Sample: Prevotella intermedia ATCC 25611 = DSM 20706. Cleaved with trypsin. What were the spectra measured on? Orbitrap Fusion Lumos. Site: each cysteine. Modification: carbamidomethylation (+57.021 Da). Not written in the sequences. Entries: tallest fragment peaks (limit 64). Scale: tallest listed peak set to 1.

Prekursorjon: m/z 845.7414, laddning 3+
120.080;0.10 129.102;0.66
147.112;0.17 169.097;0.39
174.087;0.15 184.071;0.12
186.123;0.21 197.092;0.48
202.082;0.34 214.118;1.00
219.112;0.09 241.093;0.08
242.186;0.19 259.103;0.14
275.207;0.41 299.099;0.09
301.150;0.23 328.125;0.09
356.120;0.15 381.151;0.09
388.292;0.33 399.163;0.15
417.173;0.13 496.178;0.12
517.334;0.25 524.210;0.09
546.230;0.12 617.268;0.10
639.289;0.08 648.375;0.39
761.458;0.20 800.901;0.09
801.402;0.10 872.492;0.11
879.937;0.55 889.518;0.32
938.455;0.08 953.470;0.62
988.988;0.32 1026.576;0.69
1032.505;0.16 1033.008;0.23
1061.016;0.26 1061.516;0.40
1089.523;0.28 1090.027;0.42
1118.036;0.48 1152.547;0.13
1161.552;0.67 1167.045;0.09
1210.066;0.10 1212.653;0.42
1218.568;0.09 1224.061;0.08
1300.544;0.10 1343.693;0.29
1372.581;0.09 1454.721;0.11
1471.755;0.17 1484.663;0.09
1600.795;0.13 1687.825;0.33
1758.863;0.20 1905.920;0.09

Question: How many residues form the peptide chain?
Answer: Peptide length = 23 residues.

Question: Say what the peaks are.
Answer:
120.08 Imm-F
129.10 y1-H2O
147.11 y1
174.09 NS-CO internal
184.07 NS-H2O internal
186.12 a2
197.09 b2-NH3
202.08 NS internal
214.12 b2
219.11 AF internal
241.09 NSG-H2O internal
242.19 LK internal
259.10 NSG internal
275.21 y2
301.15 b3
388.29 y3
517.33 y4
648.38 y5
761.46 y6
800.90 y12^2
801.40 y12^2 13C
872.49 y7-NH3
879.94 y14^2
889.52 y7
953.47 y15^2
988.99 y16^2
1026.58 y8
1032.51 y17^2
1033.01 y17^2 13C
1061.02 y18^2
1061.52 y18^2 13C
1089.52 y19^2
1090.03 y19^2 13C
1118.04 y20^2
1152.55 y21-H2O^2
1161.55 y21^2
1210.07 y22-NH3^2
1212.65 y9
1218.57 y22^2
1343.69 y10
1454.72 y11-NH3
1471.76 y11
1600.80 y12
1687.83 y13
1758.86 y14
1905.92 y15

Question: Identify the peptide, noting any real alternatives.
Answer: VNSGGGSAFASEQMWHQIMELKK (prob. 99%)

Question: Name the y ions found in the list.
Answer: y1, y2, y3, y4, y5, y6, y7, y8, y9, y10, y11, y12, y13, y14, y15, y16, y17, y18, y19, y20, y21 and y22.